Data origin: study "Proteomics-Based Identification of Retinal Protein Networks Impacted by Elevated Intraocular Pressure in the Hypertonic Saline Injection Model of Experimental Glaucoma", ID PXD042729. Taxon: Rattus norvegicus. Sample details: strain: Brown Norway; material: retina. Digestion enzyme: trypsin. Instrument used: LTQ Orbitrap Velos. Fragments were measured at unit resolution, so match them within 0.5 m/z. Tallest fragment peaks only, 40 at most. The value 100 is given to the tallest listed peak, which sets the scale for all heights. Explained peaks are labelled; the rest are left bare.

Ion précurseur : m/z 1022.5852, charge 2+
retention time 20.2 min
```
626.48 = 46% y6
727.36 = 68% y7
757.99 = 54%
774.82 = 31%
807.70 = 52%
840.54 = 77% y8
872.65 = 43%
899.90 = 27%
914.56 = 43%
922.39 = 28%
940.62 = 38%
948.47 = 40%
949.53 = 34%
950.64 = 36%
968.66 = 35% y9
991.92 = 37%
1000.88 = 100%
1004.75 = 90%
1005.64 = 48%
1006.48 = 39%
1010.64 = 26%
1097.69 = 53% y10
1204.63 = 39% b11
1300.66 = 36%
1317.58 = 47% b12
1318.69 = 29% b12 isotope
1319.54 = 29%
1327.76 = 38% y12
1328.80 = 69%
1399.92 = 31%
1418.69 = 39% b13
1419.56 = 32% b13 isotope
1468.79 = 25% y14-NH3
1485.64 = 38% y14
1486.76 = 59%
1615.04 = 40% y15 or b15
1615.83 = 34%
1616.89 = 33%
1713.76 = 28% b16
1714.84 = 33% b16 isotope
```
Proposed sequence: TTVKESATEEKLTPVVLAK (99%)
Molecular formula: C90H158N22O31; Backbone bonds with an ion: 8 of 18; Neutral mass: 2043.156 Da; Stretches of unproven order: T1-E5, S6-A7, T8-E9, P14-V16, L17-K19